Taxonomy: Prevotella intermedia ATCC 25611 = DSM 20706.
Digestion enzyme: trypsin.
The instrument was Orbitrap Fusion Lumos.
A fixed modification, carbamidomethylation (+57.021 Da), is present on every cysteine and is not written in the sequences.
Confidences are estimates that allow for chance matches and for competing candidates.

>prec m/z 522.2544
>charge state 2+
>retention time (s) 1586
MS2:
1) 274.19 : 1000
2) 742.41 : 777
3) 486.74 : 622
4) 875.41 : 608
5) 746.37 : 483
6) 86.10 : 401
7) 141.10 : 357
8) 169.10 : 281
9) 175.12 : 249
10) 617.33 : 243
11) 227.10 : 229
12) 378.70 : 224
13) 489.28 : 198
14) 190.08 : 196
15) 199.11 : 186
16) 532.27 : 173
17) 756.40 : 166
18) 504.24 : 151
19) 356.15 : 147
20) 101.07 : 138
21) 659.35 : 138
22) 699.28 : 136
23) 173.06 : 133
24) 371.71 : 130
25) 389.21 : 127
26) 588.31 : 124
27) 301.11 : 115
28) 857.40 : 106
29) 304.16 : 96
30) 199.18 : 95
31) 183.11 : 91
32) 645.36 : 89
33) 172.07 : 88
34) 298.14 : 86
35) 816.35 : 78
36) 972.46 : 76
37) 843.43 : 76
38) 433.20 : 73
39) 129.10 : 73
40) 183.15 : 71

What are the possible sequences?
APEELDDVR
Confidence: high, 99%

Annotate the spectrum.
* 86.10 = imm. L/I
* 141.10 = a2
* 169.10 = b2
* 175.12 = y1
* 199.11 = internal-PE-CO
* 227.10 = internal-PE
* 274.19 = y2
* 298.14 = b3
* 356.15 = internal-PEE
* 389.21 = y3
* 486.74 = y8^2+
* 504.24 = y4
* 617.33 = y5
* 699.28 = internal-PEELDD
* 746.37 = y6
* 857.40 = y7-H2O
* 875.41 = y7
* 972.46 = y8

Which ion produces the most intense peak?
You are looking at y2 at m/z 274.19, which corresponds to the last 2 residues (VR), charge 1+.

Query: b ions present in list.
b2 and b3.

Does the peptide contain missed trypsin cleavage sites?
None were missed.